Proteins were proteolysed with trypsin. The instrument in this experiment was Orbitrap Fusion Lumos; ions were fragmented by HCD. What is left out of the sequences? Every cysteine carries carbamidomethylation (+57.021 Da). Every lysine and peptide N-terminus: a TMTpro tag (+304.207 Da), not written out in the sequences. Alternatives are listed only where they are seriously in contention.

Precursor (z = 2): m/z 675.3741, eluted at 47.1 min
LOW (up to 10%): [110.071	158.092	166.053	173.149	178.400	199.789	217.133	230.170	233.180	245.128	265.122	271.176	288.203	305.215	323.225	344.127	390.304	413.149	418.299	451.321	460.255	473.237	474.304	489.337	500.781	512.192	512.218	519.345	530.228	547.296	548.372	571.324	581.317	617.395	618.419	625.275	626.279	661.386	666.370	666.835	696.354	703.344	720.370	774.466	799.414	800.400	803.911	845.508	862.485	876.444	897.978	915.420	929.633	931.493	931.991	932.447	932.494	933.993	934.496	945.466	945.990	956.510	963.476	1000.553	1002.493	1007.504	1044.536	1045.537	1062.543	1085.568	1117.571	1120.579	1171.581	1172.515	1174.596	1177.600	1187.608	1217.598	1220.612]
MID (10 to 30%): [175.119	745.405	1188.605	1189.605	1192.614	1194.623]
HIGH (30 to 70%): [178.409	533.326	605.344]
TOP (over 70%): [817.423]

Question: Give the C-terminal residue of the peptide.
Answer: Arginine, i.e. R.

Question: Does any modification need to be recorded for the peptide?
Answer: No modifications to list.

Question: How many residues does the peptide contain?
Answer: Residue count: 9.

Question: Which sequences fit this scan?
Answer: IDPDMSVLR 99%

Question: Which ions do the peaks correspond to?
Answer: 817.423 -> y_7, 605.344 -> y_5, 533.326 -> b_2, 175.119 -> y_1, 745.405 -> b_4, 418.299 -> b_1, 963.476 -> b_6, 305.215 -> whole tag, 945.466 -> b_6-H2O, 271.176 -> y_2-NH3, 390.304 -> a_1, 932.447 -> y_8, 474.304 -> y_4, 1062.543 -> b_7, 1045.537 -> b_7-H2O isotope, 800.400 -> y_7-NH3, 666.370 -> prec-H2O^2+, 876.444 -> b_5, 158.092 -> y_1-NH3, 344.127 -> int(PDM), 1044.536 -> b_7-H2O, 799.414 -> y_7-H2O, 288.203 -> y_2, 703.344 -> y_6-NH3, 915.420 -> y_8-NH3, 720.370 -> y_6, 530.228 -> int(PDMSV)